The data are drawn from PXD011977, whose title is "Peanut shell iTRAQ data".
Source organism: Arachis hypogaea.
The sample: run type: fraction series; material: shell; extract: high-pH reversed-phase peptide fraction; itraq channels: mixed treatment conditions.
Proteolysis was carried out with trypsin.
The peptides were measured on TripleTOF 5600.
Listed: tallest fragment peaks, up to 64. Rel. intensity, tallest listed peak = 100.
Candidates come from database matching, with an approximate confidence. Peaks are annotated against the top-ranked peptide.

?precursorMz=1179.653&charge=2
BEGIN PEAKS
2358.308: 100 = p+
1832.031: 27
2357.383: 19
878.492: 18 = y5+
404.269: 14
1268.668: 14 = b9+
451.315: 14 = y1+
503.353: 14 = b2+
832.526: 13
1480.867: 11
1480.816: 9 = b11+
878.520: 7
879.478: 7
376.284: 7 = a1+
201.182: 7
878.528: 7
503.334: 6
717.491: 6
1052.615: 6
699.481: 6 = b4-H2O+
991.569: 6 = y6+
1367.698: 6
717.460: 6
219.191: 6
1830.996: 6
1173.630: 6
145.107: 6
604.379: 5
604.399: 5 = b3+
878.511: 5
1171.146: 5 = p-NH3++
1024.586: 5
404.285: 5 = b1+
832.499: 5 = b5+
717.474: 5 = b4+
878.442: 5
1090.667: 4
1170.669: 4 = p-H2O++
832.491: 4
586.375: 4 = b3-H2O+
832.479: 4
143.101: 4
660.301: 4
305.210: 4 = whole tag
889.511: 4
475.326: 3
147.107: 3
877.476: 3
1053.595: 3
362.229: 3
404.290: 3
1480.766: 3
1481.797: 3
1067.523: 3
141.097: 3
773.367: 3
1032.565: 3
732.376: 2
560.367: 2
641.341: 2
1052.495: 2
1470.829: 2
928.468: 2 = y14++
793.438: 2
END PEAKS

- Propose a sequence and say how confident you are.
  (itraq8)-VVTIDGYTDVLPSNEK(itraq8) (99%)

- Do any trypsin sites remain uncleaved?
  Zero.